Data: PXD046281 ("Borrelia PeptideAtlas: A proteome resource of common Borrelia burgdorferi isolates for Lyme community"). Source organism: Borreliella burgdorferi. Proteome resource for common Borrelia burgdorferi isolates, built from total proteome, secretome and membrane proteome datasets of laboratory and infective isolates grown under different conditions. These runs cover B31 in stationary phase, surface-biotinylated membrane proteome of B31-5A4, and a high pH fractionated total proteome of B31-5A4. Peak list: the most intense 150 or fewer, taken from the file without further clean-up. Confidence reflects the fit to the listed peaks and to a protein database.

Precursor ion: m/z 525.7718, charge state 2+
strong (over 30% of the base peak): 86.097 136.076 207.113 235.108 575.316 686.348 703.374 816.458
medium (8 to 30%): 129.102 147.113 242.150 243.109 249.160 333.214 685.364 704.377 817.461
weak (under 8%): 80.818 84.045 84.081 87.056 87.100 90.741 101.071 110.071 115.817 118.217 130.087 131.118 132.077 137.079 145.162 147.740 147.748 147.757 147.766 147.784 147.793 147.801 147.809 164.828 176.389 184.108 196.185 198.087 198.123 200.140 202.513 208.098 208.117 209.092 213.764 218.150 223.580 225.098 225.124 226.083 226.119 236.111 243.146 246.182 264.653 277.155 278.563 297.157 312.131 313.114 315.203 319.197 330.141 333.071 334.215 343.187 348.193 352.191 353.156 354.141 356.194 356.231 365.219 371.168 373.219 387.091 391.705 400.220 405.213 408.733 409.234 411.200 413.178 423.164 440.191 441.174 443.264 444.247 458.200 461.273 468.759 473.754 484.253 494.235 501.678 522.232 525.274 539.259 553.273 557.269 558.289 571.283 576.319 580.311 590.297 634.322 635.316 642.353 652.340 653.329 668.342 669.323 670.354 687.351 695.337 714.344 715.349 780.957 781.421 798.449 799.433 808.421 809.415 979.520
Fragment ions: no ion series assigned
Proposed peptide: unidentified
Precursor neutral mass: 1049.529 Da